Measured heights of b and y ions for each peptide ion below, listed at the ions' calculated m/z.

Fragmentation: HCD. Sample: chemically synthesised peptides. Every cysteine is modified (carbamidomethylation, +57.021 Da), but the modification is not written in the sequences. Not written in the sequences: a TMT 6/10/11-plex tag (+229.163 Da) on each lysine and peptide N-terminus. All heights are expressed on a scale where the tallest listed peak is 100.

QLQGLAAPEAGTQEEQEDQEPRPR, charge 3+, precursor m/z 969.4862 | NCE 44
1) 175.119 <20> = y1
2) 263.166 <32> = y4 2+
3) 272.172 <43> = y2
4) 358.229 <89> = b1
5) 391.717 <10> = y6 2+
6) 449.230 <2> = y7 2+
7) 471.313 <41> = b2
8) 525.326 <30> = y4
9) 577.781 <1> = y9 2+
10) 599.371 <42> = b3
11) 654.368 <2> = y5
12) 656.393 <100> = b4
13) 769.477 <63> = b5
14) 782.427 <11> = y6
15) 821.377 <1> = y13 2+
16) 840.514 <56> = b6
17) 897.454 <2> = y7
18) 911.551 <28> = b7
19) 998.454 <2> = y17 2+
20) 1026.496 <1> = y8
21) 1154.555 <1> = y9
22) 1283.597 <1> = y10

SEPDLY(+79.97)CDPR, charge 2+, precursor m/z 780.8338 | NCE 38
1) 175.119 <14> = y1
2) 272.172 <100> = y2
3) 317.202 <4> = b1
4) 446.245 <16> = b2
5) 658.325 <10> = b4
6) 771.409 <3> = b5
7) 903.343 <1> = y6
8) 1014.438 <1> = b6
9) 1115.423 <1> = y8
10) 1289.496 <7> = b8

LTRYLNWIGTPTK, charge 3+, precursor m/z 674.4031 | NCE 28
1) 287.692 <49> = y3 2+
2) 300.705 <2> = b3 2+
3) 338.216 <10> = y4 2+
4) 343.254 <5> = b1
5) 366.726 <1> = y5 2+
6) 376.276 <13> = y1
7) 382.237 <2> = b4 2+
8) 423.268 <3> = y6 2+
9) 438.779 <3> = b5 2+
10) 477.323 <6> = y2
11) 495.800 <11> = b6 2+
12) 516.308 <2> = y7 2+
13) 574.376 <82> = y3
14) 588.840 <42> = b7 2+
15) 645.382 <100> = b8 2+
16) 724.417 <80> = b10 2+
17) 732.445 <65> = y5
18) 839.978 <3> = y12 2+
19) 845.529 <6> = y6
20) 990.593 <2> = b6
21) 1176.673 <2> = b7
22) 1289.757 <2> = b8

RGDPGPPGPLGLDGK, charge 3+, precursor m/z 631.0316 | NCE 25
1) 279.664 <49> = b3 2+
2) 356.701 <2> = b5 2+
3) 376.276 <2> = y1
4) 386.271 <2> = b1
5) 405.227 <12> = b6 2+
6) 433.297 <17> = y2
7) 453.753 <4> = b7 2+
8) 464.787 <5> = y7 2+
9) 482.264 <7> = b8 2+
10) 530.790 <4> = b9 2+
11) 541.824 <2> = y9 2+
12) 548.324 <12> = y3
13) 558.320 <63> = b3
14) 587.333 <14> = b10 2+
15) 590.350 <23> = y10 2+
16) 615.843 <9> = b11 2+
17) 618.861 <3> = y11 2+
18) 661.408 <4> = y4
19) 667.388 <100> = y12 2+
20) 672.385 <12> = b12 2+
21) 712.394 <5> = b5
22) 718.430 <13> = y5
23) 724.901 <1> = y13 2+
24) 729.899 <22> = b13 2+
25) 753.412 <1> = y14 2+
26) 831.514 <3> = y6
27) 928.567 <4> = y7
28) 963.521 <4> = b8
29) 985.588 <3> = y8
30) 1082.641 <9> = y9
31) 1179.693 <2> = y10
32) 1333.768 <15> = y12

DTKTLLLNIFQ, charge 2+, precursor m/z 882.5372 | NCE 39
1) 147.076 <48> = y1
2) 294.145 <36> = y2
3) 345.197 <17> = b1
4) 446.245 <3> = b2
5) 509.321 <92> = b5 2+
6) 565.863 <99> = b6 2+
7) 622.405 <54> = b7 2+
8) 679.426 <100> = b8 2+
9) 735.968 <8> = b9 2+
10) 803.503 <4> = b3
11) 860.524 <4> = y7
12) 904.550 <6> = b4
13) 1017.634 <8> = b5
14) 1130.719 <5> = b6

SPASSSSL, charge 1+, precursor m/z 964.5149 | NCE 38
1) 219.134 <6> = y2
2) 317.202 <100> = b1
3) 414.255 <4> = b2
4) 485.292 <32> = b3
5) 572.324 <32> = b4
6) 648.320 <25> = y7
7) 659.356 <23> = b5
8) 746.388 <15> = b6
9) 833.420 <11> = b7

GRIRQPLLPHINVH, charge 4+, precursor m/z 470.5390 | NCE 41
1) 156.077 <100> = y1
2) 222.150 <2> = b2 2+
3) 238.164 <2> = b4 3+
4) 255.145 <10> = y2
5) 280.850 <8> = b5 3+
6) 287.192 <2> = b1
7) 310.169 <9> = y5 2+
8) 313.201 <12> = b6 3+
9) 350.896 <19> = b7 3+
10) 356.743 <9> = b4 2+
11) 358.696 <3> = y6 2+
12) 369.188 <10> = y3
13) 388.591 <17> = b8 3+
14) 420.772 <5> = b5 2+
15) 420.942 <29> = b9 3+
16) 443.293 <2> = b2
17) 466.628 <10> = b10 3+
18) 469.298 <12> = b6 2+
19) 482.272 <10> = y4
20) 525.840 <30> = b7 2+
21) 542.337 <4> = b12 3+
22) 582.382 <31> = b8 2+
23) 619.331 <5> = y5
24) 630.909 <6> = b9 2+
25) 699.438 <8> = b10 2+
26) 716.384 <2> = y6